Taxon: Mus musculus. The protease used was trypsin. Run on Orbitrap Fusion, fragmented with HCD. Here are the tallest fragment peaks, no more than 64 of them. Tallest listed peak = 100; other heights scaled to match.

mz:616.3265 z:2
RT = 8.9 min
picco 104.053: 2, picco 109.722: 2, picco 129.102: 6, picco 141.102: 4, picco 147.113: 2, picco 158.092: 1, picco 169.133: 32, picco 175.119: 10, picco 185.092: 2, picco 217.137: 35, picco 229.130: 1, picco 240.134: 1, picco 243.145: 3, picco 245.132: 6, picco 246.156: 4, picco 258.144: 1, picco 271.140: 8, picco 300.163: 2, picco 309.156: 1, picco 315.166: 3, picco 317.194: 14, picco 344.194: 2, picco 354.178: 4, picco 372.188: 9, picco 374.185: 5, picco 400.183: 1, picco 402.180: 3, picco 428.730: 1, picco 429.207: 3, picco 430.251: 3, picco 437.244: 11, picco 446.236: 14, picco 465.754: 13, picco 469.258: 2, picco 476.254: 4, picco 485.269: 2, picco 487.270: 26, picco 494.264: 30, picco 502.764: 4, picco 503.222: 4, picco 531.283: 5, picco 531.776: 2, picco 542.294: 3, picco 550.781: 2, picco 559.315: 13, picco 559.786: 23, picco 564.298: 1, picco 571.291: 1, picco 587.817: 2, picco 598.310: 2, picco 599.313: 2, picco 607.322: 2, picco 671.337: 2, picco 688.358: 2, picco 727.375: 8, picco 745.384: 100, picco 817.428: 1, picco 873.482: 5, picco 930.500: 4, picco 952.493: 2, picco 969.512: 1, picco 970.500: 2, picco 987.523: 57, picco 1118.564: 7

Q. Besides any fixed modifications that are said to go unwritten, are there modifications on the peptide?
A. Yes. Present: a diglycine remnant of ubiquitin on K3.

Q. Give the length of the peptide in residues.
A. The peptide has 10 residues.

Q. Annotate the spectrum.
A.
175.119,y(1) +R
246.156,y(2) +A
317.194,y(3) +A
446.236,y(4) +E
559.315,y(5) +L
745.384,y(7) +EG
987.523,y(8) +K[GG]
494.264,y(8)++
1118.564,y(9) +M
559.786,y(9)++
245.132,b(2) +LM
487.270,b(3) +K[GG]
158.092,y(1)-NH3
229.130,y(2)-NH3
300.163,y(3)-NH3
429.207,y(4)-NH3
542.294,y(5)-NH3
599.313,y(6)-NH3
727.375,y(7)-H2O
969.512,y(8)-H2O
970.500,y(8)-NH3
550.781,y(9)-H2O++
469.258,b(3)-H2O
217.137,a(2)
607.322,parent-H2O++
344.194,K[GG]E-CO internal
354.178,K[GG]E-H2O internal
372.188,K[GG]E internal
374.185,MK[GG] internal
104.053,immonium M

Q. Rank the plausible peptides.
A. LMK[GG]EGLEAAR (near certain)

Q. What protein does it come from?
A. Betaine--homocysteine S-methyltransferase 1 (Bhmt, O35490), residues 230 to 239.